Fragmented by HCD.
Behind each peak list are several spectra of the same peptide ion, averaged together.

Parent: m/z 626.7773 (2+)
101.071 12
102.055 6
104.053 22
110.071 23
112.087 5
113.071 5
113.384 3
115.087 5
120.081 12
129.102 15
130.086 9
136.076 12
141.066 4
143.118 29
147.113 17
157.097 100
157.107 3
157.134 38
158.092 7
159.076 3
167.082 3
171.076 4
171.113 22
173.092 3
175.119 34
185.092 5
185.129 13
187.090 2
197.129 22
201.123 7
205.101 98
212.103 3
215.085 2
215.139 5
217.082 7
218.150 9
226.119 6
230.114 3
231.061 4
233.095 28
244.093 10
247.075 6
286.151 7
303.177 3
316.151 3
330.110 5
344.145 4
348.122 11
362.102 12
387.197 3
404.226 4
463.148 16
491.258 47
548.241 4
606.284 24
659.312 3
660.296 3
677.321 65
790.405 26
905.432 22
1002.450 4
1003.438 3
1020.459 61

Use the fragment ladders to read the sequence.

The 2+ precursor ion, m/z 626.7773, has neutral mass 1251.540 Da.

y fragments, read from the C-terminus, starting with one water and one proton (19.018):
y1 175.119: +156.101 = R
y2 303.177: +128.058 = Q
y3 404.226: +101.049 = T
y4 491.258: +87.032 = S
y5 606.284: +115.026 = D
y6 677.321: +71.037 = A
y7 790.405: +113.084 = L/I
y8 905.432: +115.027 = D
y9 1020.459: +115.027 = D
Step from the final y ion to the whole peptide (MH+): 232.09 = a mass that would fit M + T

We read the b series from the N-terminus, starting from a proton (1.007):
b2 233.095: +232.088 = a mass that would fit M + T
b3 348.122: +115.027 = D
b4 463.148: +115.026 = D

From these steps alone: <gap 232.088>DDLADSTQR. Read L as L or I.

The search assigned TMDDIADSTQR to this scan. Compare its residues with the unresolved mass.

The gap of 232.088 is TM, calculated 232.088.
Calculated mass 1251.540 Da; observed 1251.540 Da.

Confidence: firm
Labelled peaks:
205.101 a2
677.321 y6
1020.459 y9
491.258 y4
157.134 int IA-CO
175.119 y1
233.095 b2
790.405 y7
606.284 y5
905.432 y8
104.053 M immonium
463.148 b4
185.129 int IA
362.102 int MDD
101.071 Q immonium
348.122 b3
286.151 y2-NH3
158.092 y1-NH3
247.075 int MD
330.110 b3-H2O
112.087 R-NH3 immonium
344.145 int DDI
404.226 y3
231.061 int DD
1002.450 y9-H2O
303.177 y2
230.114 int TQ
157.107 y1-H2O
387.197 y3-NH3
660.296 y6-NH3
1003.438 y9-NH3
212.103 int TQ-H2O
659.312 y6-H2O
215.085 b2-H2O